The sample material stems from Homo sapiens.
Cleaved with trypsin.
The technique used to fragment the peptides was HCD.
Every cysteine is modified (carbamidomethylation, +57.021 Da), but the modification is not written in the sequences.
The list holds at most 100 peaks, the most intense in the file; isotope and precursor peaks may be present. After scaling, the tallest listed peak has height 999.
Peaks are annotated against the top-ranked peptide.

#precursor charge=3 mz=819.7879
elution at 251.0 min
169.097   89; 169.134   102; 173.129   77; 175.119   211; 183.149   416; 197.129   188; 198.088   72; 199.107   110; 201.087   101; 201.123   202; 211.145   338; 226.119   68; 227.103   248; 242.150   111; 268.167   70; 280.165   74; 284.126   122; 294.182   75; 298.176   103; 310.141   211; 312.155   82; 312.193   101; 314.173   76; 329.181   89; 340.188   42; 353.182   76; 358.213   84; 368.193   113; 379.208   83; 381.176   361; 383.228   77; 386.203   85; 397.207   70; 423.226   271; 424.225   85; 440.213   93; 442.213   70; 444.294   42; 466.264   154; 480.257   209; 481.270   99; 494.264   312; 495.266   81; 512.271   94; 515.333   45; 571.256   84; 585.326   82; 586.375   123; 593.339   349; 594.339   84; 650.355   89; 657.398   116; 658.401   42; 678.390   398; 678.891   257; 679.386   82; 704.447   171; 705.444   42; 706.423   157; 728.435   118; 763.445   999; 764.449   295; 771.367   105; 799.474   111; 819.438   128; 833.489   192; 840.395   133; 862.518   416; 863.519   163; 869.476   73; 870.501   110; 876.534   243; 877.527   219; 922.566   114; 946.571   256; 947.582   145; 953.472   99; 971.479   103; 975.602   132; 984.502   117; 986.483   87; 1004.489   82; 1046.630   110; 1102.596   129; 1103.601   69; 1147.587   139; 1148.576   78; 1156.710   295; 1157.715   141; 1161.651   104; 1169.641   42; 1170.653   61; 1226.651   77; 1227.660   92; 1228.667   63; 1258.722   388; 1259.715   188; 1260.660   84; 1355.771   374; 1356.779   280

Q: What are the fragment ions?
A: [(175.119, "y1+"), (379.208, "y3+"), (480.257, "y4+"), (593.339, "y5+"), (706.423, "y6+"), (763.445, "y7+"), (862.518, "y8+"), (975.602, "y9+"), (1046.630, "y10+"), (1161.651, "y11+"), (1258.722, "y12+"), (1355.771, "y13+"), (678.390, "y13++"), (1102.596, "b10+"), (312.155, "b3-H2O+"), (440.213, "b4-H2O+"), (571.256, "b5-H2O+"), (771.367, "b7-H2O+"), (971.479, "b9-H2O+"), (284.126, "int PDA"), (310.141, "int PPD"), (329.181, "int SLQ"), (381.176, "int PPDA"), (397.207, "int PDAL"), (423.226, "int LPPD"), (494.264, "int PPDAL"), (424.225, "int LPPD isotope"), (495.266, "int PPDAL isotope"), (594.339, "y5+ isotope"), (678.891, "y13++ isotope"), (764.449, "y7+ isotope"), (863.519, "y8+ isotope"), (1103.601, "b10+ isotope"), (1259.715, "y12+ isotope"), (1356.779, "y13+ isotope")]

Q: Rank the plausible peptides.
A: ESLQMSLSLLPPDALVGLITFGR [0.99]

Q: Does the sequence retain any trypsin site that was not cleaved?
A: No, none.

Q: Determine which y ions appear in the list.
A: y1, y3, y4, y5, y6, y7, y8, y9, y10, y11, y12 and y13.

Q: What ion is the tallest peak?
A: m/z 763.445 is y7+: the last 7 residues (GLITFGR), charge 1+.

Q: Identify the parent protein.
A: Protein transport protein Sec23B (SEC23B, Q15437), residues 149 to 171.